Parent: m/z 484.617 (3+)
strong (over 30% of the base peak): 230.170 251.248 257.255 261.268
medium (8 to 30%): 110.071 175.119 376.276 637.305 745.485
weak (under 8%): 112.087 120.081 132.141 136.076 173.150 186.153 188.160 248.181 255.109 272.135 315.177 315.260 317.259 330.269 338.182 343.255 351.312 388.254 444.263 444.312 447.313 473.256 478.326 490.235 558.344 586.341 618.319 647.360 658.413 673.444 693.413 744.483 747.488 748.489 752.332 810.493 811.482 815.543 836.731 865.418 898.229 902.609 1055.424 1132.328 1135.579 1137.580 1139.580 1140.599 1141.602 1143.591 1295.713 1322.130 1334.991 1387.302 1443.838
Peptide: [TMT6plex]-K[TMT6plex]LDFSNNR (good)
Mods: a TMT 6/10/11-plex tag on the N-terminus and a TMT 6/10/11-plex tag on K1; Molecular formula: C58[13C]8H108N16[15N]2O18; Monoisotopic mass: 1450.8298 Da; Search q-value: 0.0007; Order not fixed by the main ion series: S5-N7
Ion assignments:
175.119 y1
490.235 y4
637.305 y5
752.332 y6
865.418 y7
815.543 b3
272.135 y2-NH3
112.087 immonium R-NH3
120.081 immonium F
230.170 cleaved tag

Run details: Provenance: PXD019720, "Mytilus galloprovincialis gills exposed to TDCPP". Taxonomy: Mytilus galloprovincialis. Protease for the digest: trypsin. For these measurements the instrument was LTQ Orbitrap Elite.